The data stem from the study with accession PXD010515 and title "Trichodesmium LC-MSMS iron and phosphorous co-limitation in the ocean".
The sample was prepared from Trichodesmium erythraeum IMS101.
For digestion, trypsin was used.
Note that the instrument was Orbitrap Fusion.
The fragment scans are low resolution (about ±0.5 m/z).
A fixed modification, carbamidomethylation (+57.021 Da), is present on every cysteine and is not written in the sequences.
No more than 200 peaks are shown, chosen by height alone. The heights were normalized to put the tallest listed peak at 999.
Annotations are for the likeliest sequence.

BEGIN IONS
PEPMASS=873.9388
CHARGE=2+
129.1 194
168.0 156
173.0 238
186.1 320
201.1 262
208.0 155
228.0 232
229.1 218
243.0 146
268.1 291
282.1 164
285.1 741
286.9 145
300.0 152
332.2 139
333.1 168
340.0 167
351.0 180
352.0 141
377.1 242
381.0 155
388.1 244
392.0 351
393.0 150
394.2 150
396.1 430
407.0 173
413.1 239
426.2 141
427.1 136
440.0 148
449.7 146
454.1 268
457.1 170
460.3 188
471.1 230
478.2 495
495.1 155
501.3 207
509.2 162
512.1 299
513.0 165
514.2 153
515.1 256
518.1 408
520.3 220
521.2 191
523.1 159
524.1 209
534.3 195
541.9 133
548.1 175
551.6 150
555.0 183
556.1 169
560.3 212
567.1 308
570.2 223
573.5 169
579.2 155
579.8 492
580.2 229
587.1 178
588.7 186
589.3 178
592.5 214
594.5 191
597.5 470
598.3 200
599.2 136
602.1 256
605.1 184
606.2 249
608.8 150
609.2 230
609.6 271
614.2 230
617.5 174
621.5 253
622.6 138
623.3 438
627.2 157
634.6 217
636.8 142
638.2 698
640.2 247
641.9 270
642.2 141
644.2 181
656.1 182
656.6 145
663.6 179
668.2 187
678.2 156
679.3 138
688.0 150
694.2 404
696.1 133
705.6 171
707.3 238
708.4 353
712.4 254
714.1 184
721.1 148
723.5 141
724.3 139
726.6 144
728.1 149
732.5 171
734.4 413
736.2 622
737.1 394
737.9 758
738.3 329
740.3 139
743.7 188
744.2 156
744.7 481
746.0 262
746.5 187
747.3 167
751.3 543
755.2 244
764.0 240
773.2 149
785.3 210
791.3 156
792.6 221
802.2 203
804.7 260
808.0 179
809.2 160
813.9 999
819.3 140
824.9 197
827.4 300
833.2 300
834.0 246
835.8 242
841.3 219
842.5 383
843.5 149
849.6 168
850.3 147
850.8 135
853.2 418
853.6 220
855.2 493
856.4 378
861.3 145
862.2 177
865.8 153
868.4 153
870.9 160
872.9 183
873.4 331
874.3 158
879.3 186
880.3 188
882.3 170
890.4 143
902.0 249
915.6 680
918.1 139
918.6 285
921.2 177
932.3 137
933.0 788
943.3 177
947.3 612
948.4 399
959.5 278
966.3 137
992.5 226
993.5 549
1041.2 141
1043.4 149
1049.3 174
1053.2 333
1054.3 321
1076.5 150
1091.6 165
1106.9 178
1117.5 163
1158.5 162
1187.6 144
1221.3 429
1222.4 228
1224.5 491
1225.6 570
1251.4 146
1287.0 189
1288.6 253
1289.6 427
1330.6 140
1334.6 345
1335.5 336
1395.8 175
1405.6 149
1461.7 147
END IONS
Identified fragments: 285.1 b3, 638.2 y5, 751.3 y6, 478.2 y4, 623.3 b6-NH3, 396.1 b4-NH3, 1221.3 y10, 1334.6 y11, 1335.5 y11 isotope, 186.1 b2, 268.1 b3-NH3, 640.2 b6, 755.2 b7, 377.1 y3, 413.1 b4, 1222.4 y10 isotope, 879.3 y7, 509.2 b5-NH3, 168.0 b2-H2O, 868.4 b8
Peptide matches:
- QGVQLNDLQICTTEK | near certain, 99%
Explained intensity: 14%
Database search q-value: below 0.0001